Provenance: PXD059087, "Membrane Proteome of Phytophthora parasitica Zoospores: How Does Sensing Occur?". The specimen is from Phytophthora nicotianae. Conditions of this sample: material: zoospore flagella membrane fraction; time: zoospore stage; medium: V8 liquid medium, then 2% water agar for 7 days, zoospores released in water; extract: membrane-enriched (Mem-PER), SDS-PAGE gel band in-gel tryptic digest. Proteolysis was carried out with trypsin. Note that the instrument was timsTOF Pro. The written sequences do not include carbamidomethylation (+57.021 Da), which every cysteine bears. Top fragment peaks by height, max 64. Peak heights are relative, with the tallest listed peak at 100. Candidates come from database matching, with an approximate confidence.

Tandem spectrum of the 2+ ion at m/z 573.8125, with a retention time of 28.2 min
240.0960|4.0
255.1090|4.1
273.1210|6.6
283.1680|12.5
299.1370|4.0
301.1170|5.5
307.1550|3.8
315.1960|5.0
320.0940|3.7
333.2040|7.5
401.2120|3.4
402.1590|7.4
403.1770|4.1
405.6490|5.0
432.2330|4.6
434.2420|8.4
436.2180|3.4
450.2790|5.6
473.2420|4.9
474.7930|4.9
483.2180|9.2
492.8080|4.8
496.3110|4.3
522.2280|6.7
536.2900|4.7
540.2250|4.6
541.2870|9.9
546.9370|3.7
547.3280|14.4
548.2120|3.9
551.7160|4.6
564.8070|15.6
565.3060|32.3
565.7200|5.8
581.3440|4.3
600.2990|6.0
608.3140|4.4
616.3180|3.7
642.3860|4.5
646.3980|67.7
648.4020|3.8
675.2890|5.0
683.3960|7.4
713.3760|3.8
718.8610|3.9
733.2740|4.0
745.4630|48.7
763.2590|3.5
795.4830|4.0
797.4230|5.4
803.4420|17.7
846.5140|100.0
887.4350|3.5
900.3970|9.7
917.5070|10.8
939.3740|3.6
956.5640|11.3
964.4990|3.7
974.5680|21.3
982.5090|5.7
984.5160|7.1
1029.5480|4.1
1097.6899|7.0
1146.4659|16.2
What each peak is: 434.24 = y_3+ +TWK; 547.33 = y_4+ +L; 646.40 = y_5+ +V; 745.46 = y_6+ +V; 846.51 = y_7+ +T; 974.57 = y_9+ +GA; 301.12 = b_4+; 402.16 = b_5+ +T; 600.30 = b_7+ +VV; 713.38 = b_8+ +L; 450.28 = y_8-H2O++; 956.56 = y_9-H2O+; 536.29 = y_10-H2O++; 483.22 = b_6-H2O+; 982.51 = b_10-H2O+; 273.12 = a_4+; 564.81 = parent-H2O++; 565.31 = parent-NH3++
Call: GDGATVVLTWK [99%]
PTMs: none; Chemical formula: C52H83N13O16; Matched intensity: 59%; Residues the ladder does not order: G1-D2, G3-A4, T9-K11